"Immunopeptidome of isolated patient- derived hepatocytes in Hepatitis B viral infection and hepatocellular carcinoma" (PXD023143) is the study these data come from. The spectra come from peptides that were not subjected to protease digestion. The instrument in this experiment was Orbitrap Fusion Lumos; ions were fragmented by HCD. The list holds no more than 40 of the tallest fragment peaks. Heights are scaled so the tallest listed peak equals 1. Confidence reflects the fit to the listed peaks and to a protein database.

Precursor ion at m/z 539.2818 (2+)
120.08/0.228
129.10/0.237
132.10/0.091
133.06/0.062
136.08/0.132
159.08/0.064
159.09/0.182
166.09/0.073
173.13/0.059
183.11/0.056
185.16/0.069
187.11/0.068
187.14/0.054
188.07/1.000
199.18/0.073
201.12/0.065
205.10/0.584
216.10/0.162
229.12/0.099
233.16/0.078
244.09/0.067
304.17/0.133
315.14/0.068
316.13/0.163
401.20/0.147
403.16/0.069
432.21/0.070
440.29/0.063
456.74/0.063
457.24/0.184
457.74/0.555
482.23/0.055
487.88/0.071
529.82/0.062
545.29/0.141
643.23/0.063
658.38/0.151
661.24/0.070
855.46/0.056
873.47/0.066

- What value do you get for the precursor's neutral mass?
  Multiplying (m/z − 1.00728) by 2 gives a neutral mass of 1076.549 Da.

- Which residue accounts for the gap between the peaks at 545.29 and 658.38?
  A difference of 113.09 is observed; it matches leucine or isoleucine (L/I), residue mass 113.08.

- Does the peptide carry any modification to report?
  No, none.

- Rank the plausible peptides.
  STKDLLSQW
P(correct): 99%

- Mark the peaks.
  205.10 y1
432.21 b4
545.29 b5
658.38 b6
873.47 b8
315.14 y2-H2O
316.13 y2-NH3
403.16 y3-NH3
855.46 b8-H2O
159.09 immonium W

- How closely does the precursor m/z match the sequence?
  That is an error of -1.1 ppm, since the calculated m/z is 539.2824.

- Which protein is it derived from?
  Solute carrier family 25 member 35 (SLC25A35, Q3KQZ1), residues 189 to 197.

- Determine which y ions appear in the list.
  y1.